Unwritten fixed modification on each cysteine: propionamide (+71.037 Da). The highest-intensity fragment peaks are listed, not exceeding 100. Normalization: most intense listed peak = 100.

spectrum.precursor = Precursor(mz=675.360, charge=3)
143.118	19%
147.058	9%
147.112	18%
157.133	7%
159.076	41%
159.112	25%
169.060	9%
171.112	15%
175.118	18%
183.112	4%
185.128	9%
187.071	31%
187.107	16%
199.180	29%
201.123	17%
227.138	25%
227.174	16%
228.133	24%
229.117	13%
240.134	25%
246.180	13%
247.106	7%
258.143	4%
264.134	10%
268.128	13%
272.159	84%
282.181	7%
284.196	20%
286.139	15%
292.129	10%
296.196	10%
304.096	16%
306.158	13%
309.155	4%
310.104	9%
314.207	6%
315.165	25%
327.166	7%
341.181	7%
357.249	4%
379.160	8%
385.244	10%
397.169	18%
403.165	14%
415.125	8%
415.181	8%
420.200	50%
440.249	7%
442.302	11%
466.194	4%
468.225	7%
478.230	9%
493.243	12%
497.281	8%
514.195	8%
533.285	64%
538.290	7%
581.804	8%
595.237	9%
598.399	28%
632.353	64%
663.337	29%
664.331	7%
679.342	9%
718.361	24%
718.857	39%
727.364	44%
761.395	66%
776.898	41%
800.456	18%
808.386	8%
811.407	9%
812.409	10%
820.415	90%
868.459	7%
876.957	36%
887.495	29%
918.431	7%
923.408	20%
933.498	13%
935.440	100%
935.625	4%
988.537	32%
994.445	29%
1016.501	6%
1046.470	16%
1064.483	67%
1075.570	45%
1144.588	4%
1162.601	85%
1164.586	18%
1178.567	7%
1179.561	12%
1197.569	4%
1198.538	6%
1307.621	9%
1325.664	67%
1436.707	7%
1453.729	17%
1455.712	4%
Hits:
1. SALLSVQYSSTSSDRPVVK: 99%
Elemental formula: C87H146N24O31 | Matched intensity: 52% | Bonds covered: 15 of 18 | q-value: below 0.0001 | Protein match: Hepatic and glial cell adhesion molecule (HEPACAM, Q14CZ8) | Protein positions: 50-68 | Taxon: Homo sapiens | Measured neutral mass: 2023.058 Da
Labelled peaks: 147.112 [y1], 157.133 [internal AL-CO], 159.076 [b2], 159.112 [internal SV-CO], 183.112 [internal LS-H2O], 185.128 [internal AL], 187.107 [internal SV], 199.180 [internal LL-CO], 201.123 [internal LS], 227.174 [internal LL], 228.133 [internal VQ], 246.180 [y2], 264.134 [internal QY-CO], 272.159 [b3], 292.129 [internal QY], 296.196 [internal PVV], 314.207 [internal LLS], 315.165 [internal SVQ], 357.249 [a4], 379.160 [internal QYS], 385.244 [b4], 442.302 [y4], 466.194 [internal QYSS], 478.230 [internal SVQY], 538.290 [y10^2+], 581.804 [y11^2+], 598.399 [y5], 663.337 [y12^2+], 718.361 [y13-H2O^2+], 718.857 [y13-NH3^2+], 727.364 [y13^2+], 776.898 [y14^2+], 800.456 [y7], 811.407 [y15-H2O^2+], 820.415 [y15^2+], 876.957 [y16^2+], 887.495 [y8], 933.498 [y17^2+], 988.537 [y9], 1075.570 [y10], 1144.588 [y11-H2O], 1162.601 [y11], 1325.664 [y12], 1436.707 [y13-NH3], 1453.729 [y13]
Further peaks fit a co-eluting peptide: EGVECEVINMR (2+), giving 175.118 [y1], 187.071 [b2], 286.139 [b3], 306.158 [y2], 415.181 [b4], 420.200 [y3], 533.285 [y4], 632.353 [y5], 761.395 [y6], 935.440 [y7], 1064.483 [y8]

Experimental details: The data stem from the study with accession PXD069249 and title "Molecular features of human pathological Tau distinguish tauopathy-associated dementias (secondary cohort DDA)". The specimen is from Homo sapiens. Conditions of this sample: material: brain tissue, Brodmann area 39; extract: sarkosyl-insoluble fraction; clinical group: progressive supranuclear palsy. The enzyme used for digestion was trypsin. MS instrument: Q Exactive HF | fragmentation: HCD.